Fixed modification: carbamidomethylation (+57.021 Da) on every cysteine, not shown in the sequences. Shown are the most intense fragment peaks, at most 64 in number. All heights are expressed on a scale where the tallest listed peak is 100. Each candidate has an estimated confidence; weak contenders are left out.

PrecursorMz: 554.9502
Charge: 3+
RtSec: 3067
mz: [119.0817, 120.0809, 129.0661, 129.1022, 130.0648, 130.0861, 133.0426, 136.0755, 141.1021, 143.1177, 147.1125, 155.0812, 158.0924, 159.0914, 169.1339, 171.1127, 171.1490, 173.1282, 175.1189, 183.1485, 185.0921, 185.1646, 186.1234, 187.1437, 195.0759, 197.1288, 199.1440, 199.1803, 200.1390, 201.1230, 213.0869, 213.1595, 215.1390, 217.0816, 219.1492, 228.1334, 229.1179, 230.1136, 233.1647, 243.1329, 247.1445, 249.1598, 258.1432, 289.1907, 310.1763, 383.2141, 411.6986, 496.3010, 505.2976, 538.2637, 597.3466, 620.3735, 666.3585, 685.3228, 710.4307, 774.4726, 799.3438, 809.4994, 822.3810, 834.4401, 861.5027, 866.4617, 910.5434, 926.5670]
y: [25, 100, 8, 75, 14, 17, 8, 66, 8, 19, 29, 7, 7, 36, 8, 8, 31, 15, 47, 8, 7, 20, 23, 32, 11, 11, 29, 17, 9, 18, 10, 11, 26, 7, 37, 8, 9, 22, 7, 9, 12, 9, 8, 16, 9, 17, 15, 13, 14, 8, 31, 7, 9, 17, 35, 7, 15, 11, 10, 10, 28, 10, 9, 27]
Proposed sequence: TQFDTCTVLTIAHR - 99%
Modifications: only the fixed ones
Molecular formula: C71H115N21O23S
Calculated mass: 1661.8195 Da
Explained intensity: 26%
Protein: ATP-binding cassette sub-family C member 3 (ABCC3, O15438)
Stretches of unproven order: T1-Q2, F3-C6, A12-H13
Matched peaks: 120.0809 (imm(F)), 175.1189 (y1), 710.4307 (y6), 597.3466 (y5), 230.1136 (b2), 383.2141 (y3), 496.3010 (y4), 809.4994 (y7), 213.0869 (b2-NH3), 910.5434 (y8), 133.0426 (imm(C(cam))), 158.0924 (y1-NH3)

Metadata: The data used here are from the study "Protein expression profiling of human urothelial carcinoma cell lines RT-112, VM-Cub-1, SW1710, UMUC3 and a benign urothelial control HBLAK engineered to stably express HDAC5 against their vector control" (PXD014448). The specimen is from Homo sapiens. Conditions of this sample: strain: SW1710; material: cultured cells; genotype: empty vector control; health: urothelial carcinoma; medium: DMEM GlutaMAX with 10% fetal calf serum. Digestion enzyme: trypsin. The fragmentation method was HCD, and the measurements were made on Q Exactive.